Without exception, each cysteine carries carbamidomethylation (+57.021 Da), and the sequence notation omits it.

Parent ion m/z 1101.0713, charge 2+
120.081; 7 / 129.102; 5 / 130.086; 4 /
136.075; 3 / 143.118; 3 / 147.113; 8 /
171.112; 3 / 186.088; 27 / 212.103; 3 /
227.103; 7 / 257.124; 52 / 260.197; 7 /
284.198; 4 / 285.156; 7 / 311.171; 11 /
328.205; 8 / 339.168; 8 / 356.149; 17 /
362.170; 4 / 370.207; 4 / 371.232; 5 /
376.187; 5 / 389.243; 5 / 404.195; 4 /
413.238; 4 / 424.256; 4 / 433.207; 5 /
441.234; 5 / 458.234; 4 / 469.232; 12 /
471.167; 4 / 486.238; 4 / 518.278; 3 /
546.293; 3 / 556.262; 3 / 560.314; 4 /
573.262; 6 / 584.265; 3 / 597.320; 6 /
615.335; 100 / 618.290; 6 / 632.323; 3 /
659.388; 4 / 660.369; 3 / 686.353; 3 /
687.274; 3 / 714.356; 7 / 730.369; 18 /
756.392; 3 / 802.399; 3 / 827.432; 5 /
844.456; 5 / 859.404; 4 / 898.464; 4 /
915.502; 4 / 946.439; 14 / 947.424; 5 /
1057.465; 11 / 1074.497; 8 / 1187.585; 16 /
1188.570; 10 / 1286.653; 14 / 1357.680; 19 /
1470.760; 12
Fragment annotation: y1 at 147.113; y2 at 260.197; y3 at 389.243; y4 at 518.278; y5 at 615.335; y6 at 730.369; y7 at 859.404; y8 at 946.439; y9 at 1074.497; y10 at 1187.585; y11 at 1286.653; y12 at 1357.680; y13 at 1470.760; b2 at 186.088; b3 at 257.124; b6 at 618.290; b8 at 844.456; b9 at 915.502; y1-H2O at 129.102; y1-NH3 at 130.086; y3-H2O at 371.232; y5-H2O at 597.320; y9-NH3 at 1057.465; b4-NH3 at 339.168; b5-NH3 at 486.238; b7-NH3 at 714.356; b8-NH3 at 827.432; b9-NH3 at 898.464; int(AV-CO) at 143.118; int(AV) at 171.112; int(PE) at 227.103; int(LAV) at 284.198; int(NAV) at 285.156; int(VFD) at 362.170; int(FDI) at 376.187; int(DILA) at 413.238; int(AVFD) at 433.207; int(PEEI) at 469.232; immonium F at 120.081
Sequence: ANAVFDILAVLQSEDPEEIK, confident, 99%
PTMs: none
Monoisotopic mass: 2200.1263 Da
Mass error: +0.8 ppm
Share of listed intensity explained: 78%
Bond coverage: 16 of 19
Protein: Nucleolar complex protein 4 homolog (Noc4l, Q5I0I8)
Residues: 28-47
Measured neutral mass: 2200.128 Da
Stretches of unproven order: A1-N2, V4-D6

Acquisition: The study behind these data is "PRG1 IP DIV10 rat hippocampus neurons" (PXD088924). The biological source of the sample is Rattus norvegicus. Experimental condition: material: primary hippocampal neurons, immunoprecipitate; time: 10 days in vitro. Proteolytic enzyme: trypsin. MS used: Q Exactive HF-X. The peak lists were processed by MaxQuant, which moves fragments of known charge to their 1+ m/z.